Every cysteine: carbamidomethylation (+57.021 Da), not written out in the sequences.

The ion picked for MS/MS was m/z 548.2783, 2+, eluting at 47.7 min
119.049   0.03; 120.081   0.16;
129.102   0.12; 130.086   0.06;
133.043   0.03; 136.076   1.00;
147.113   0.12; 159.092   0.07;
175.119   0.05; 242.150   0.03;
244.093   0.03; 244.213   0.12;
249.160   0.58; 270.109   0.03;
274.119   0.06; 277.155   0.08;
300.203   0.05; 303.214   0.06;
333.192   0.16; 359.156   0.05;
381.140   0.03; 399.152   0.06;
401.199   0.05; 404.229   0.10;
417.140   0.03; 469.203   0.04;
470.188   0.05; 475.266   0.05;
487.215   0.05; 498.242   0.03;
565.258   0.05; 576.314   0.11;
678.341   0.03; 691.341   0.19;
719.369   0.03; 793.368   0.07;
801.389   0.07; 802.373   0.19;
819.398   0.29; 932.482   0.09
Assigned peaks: 147.113 (y1 +K); 333.192 (y2 +W); 404.229 (y3 +A); 475.266 (y4 +A); 576.314 (y5 +T); 691.341 (y6 +D); 819.398 (y7 +Q); 932.482 (y8 +L); 277.155 (b2 +YL); 129.102 (y1-H2O); 130.086 (y1-NH3); 801.389 (y7-H2O); 802.373 (y7-NH3); 401.199 (y7-H2O²⁺); 249.160 (a2); 242.150 (internal LQ); 244.093 (internal QD); 359.156 (internal DTAA); 136.076 (imm(Y)); 159.092 (imm(W))
Best hit: YLQDTAAWK
Confidence: high
Modifications: none
Formula: C51H74N12O15
Theoretical neutral mass: 1094.5397 Da
Precursor error: +2.2 ppm
Matched intensity: 77%
Cleavages seen: 8 of 8
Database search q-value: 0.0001
From protein: methionine--tRNA ligase (EHI_079860, C4M2K7)
Position in protein: 469-477
Taxon: Entamoeba histolytica
Neutral mass: 1094.542 Da
Order not shown by the fragments: none

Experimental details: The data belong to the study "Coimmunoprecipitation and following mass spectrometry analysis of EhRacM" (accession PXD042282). Biological source: Entamoeba histolytica HM-1:IMSS. The study asks which proteins bind the Rho small GTPase EhRacM, a negative regulator of macropinocytosis in Entamoeba histolytica. HA-tagged EhRacM and an empty HA vector (mock) were expressed in trophozoites, crosslinked, and immunoprecipitated with anti-HA. Three independent co-IP pairs were analysed by shotgun proteomics. Sample details: strain: HM-1:IMSS; material: trophozoites; genotype: HA-EhRacM overexpression; treatment: DSP crosslinking; medium: BIS medium; extract: anti-HA co-immunoprecipitation eluate. Proteolysis was carried out with trypsin. The peptides were measured on Orbitrap Fusion Lumos.